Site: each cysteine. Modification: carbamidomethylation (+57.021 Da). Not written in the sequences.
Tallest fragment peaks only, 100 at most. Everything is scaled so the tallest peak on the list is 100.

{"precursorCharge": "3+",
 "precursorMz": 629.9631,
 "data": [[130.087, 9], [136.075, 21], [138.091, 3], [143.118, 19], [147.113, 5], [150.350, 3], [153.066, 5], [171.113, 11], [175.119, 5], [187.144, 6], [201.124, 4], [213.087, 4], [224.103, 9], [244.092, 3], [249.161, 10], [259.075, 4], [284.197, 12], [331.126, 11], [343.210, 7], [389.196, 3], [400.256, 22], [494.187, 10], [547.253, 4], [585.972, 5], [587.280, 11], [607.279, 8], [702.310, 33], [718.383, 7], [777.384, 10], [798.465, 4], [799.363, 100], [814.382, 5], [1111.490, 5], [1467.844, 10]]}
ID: AVLYSQDPGSAPN[Deamidated]GGYYK (fairly confident, 90%)
Molecular formula: C85H122N20O29 | Calculated monoisotopic mass: 1886.8687 Da | Explained intensity: 68% | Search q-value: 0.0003 | Organism: Flavobacterium johnsoniae | Observed mass: 1886.867 Da | Stretches of unproven order: A1-V2, Y4-D7, P8-A11, G14-Y17
Fragment matches:
ion	m/z
y7	799.363
y6	702.310
Y immonium	136.075
a2	143.118
b3	284.197
y5	587.280
b2	171.113
int(SQD)	331.126
b7	777.384
int(YSQD)	494.187
y1-NH3	130.087
y1	147.113
int(DP)	213.087
y11-H2O^2+	547.253
int(QD)	244.092

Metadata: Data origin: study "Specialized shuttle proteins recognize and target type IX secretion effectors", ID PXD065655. The sample was sourced from Flavobacterium johnsoniae. Conditions of this sample: strain: CJ1827 (streptomycin-resistant derivative of ATCC 17061); material: cell lysate; medium: Casitone Yeast Extract (CYE); extract: anti-GFP co-immunoprecipitation after DSSO cross-linking. Digestion of the proteins employed trypsin. The measurements were made on Q Exactive Plus. The software merged each recognised isotope cluster into one peak at charge 1.